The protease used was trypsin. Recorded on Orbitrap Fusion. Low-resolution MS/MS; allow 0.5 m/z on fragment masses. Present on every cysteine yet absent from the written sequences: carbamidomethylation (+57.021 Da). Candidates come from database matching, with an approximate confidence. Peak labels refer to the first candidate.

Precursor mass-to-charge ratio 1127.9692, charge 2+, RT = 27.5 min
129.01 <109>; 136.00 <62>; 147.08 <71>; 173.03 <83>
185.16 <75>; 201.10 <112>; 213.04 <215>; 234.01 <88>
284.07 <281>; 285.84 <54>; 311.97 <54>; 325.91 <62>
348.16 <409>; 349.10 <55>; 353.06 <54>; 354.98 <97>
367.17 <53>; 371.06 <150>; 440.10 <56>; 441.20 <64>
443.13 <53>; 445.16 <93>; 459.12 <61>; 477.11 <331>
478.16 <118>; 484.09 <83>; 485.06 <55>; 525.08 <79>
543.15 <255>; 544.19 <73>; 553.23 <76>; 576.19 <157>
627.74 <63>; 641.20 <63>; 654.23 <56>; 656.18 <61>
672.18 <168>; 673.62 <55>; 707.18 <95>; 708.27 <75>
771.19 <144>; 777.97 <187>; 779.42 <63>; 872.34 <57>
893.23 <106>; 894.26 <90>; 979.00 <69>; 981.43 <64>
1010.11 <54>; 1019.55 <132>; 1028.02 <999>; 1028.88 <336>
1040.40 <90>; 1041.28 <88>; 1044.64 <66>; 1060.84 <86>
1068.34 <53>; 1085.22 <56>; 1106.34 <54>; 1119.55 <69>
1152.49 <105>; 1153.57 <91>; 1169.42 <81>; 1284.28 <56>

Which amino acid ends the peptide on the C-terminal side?
Lysine, K.

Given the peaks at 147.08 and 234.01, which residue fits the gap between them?
Peak-to-peak difference 86.93; matches serine (S), residue mass 87.03.

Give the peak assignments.
1028.02: y20^2+
348.16: y4
477.11: y5
543.15: a6
576.19: y6
478.16: y5 M+1
201.10: b2
129.01: y1-H2O
893.23: y9
1152.49: y11-NH3
707.18: y7
1153.57: y11-NH3 M+1
1040.40: y10
234.01: y2
173.03: a2
484.09: b5
1169.42: y11
553.23: b6-H2O
147.08: y1
459.12: y5-H2O
872.34: b9
1284.28: y12
1068.34: b11-H2O

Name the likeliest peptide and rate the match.
1) AEPDASGDEVDEFDAMVEGGSK: firm, 99%

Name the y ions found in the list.
y1, y2, y4, y5, y6, y7, y9, y10, y11, y12 and y20.

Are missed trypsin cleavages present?
Zero missed sites.

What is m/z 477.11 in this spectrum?
The annotation at m/z 477.11 is y5, which stands for the last 5 residues (EGGSK), charge 1+.

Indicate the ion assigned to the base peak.
m/z 1028.02 is assigned as y20^2+, that is, the last 20 residues (PDASGDEVDEFDAMVEGGSK), charge 2+.